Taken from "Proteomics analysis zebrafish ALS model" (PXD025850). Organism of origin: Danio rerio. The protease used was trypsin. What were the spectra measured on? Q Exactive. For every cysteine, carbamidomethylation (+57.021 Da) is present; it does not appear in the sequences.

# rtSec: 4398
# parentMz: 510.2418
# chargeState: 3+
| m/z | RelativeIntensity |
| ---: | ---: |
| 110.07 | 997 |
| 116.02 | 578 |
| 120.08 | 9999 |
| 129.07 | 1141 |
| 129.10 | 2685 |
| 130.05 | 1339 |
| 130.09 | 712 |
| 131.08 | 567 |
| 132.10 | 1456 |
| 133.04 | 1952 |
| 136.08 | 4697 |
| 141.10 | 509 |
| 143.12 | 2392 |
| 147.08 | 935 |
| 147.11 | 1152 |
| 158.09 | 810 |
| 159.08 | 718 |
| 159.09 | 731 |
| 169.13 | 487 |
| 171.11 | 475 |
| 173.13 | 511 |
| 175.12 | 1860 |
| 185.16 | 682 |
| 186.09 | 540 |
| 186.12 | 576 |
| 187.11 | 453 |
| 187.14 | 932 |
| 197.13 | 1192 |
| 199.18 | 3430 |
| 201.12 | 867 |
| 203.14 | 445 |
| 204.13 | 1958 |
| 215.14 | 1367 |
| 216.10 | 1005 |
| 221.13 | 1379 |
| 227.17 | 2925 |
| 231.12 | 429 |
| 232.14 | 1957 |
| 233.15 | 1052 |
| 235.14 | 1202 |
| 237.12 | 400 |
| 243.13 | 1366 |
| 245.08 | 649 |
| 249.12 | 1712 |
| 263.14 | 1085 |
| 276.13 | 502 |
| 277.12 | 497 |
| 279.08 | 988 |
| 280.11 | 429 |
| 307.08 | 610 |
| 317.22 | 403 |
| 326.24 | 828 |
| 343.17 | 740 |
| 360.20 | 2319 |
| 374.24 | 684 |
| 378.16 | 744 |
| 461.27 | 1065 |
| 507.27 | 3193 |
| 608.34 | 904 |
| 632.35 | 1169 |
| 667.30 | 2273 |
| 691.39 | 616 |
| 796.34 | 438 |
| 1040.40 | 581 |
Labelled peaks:
mz,ion
120.08,imm. F
133.04,imm. C(cam)
136.08,imm. Y
158.09,y1-NH3
175.12,y1
186.09,QG internal
199.18,a2
227.17,b2
232.14,y2
235.14,VY-CO internal
245.08,DE internal
263.14,VY internal
276.13,FQ internal
326.24,b3
343.17,y3-NH3
360.20,y3
378.16,VYD internal
507.27,y4
667.30,y5
796.34,y6
1040.40,y8
ID: IIVYDEECFQGR
Confidence: 0.99
Runners-up: nothing close
Theoretical neutral mass: 1527.7028 Da | Precursor error: +0.5 ppm | Source protein: Beta-crystallin A4 (cryba4, Q52JI7) | Position in protein: 14-25 | Measured neutral mass: 1527.704 Da | Residues whose order the peaks leave open: D5-E6